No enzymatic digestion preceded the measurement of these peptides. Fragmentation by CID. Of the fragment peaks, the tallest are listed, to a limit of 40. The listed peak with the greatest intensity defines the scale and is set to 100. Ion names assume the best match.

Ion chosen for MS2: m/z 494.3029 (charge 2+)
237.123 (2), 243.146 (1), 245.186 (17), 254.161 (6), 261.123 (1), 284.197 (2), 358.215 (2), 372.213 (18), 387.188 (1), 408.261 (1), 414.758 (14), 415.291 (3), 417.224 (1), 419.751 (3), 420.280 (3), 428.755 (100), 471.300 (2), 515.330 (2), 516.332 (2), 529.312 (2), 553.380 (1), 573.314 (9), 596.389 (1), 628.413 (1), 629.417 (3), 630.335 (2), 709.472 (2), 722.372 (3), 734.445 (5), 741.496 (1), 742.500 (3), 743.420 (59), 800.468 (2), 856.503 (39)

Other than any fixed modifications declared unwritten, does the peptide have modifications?
No.

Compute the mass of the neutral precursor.
The m/z less the proton mass (1.00728), all multiplied by 2, is 986.591 Da.

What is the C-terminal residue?
The residue is leucine or isoleucine (L/I).

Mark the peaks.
{"y2 +LI": 245.186, "y4 +GL": 415.291, "y7 +YGV": 734.445, "b2 +RP": 254.161, "b3 +Y": 417.224, "b5 +GV": 573.314, "b6 +G": 630.335, "b7 +L": 743.420, "b7^2": 372.213, "b8 +L": 856.503, "b8^2": 428.755, "b8-H2O^2": 419.751, "internal PY": 261.123, "internal GLL": 284.197}

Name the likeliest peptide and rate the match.
RPYGVGLLI
Chance of being right: 99%

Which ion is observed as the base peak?
Peak m/z 428.755 -> b8^2: the first 8 residues (RPYGVGLL), charge 2+.

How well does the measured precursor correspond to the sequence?
The m/z calculates to 494.3029, so the error is -0.1 ppm.

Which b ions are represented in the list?
b2, b3, b5, b6, b7 and b8.

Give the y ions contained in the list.
y2, y4 and y7.